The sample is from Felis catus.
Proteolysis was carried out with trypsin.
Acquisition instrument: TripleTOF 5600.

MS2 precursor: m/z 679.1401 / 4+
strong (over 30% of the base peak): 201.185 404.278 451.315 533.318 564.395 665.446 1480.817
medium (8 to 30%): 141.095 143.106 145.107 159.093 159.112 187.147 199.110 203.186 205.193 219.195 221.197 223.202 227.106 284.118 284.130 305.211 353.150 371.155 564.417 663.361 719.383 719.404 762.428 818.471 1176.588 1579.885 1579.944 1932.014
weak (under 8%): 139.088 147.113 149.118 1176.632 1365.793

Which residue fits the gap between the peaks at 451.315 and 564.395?
Spacing 113.080 -> leucine or isoleucine (L/I), residue mass 113.084.

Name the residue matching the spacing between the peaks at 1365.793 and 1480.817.
The difference is 115.024, which corresponds to aspartate (D), residue mass 115.027.

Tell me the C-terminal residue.
Lysine, K.

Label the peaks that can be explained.
y1 +K[iTRAQ8plex] at 451.315, y2 +L at 564.395, y3 +T at 665.446, b1 +[iTRAQ8plex]-V at 404.278, b2 +E at 533.318, b3 +W at 719.404, b4 +V at 818.471, b6 +K[iTRAQ8plex]D at 1365.793, b7 +D at 1480.817, b8 +V at 1579.885, b12-H2O at 1932.014, int(PEGS) at 371.155, int(K[iTRAQ8plex]DD) at 663.361, int(VK[iTRAQ8plex]DD) at 762.428, immonium W at 159.093, intact tag at 305.211

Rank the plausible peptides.
[iTRAQ8plex]-VEWVK[iTRAQ8plex]DDVPEGSVTLK[iTRAQ8plex] [high, 99%]

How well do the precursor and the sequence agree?
Theoretical m/z = 679.1439, thus error = -5.6 ppm.

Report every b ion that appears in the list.
b1, b2, b3, b4, b6, b7 and b8.

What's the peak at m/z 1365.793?
For m/z 1365.793, the assignment is b6: the first 6 residues (VEWVKD), charge 1+.

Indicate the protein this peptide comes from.
Ig-like domain-containing protein (BTNL2, A0ABI7Z6G8), residues 95 to 110.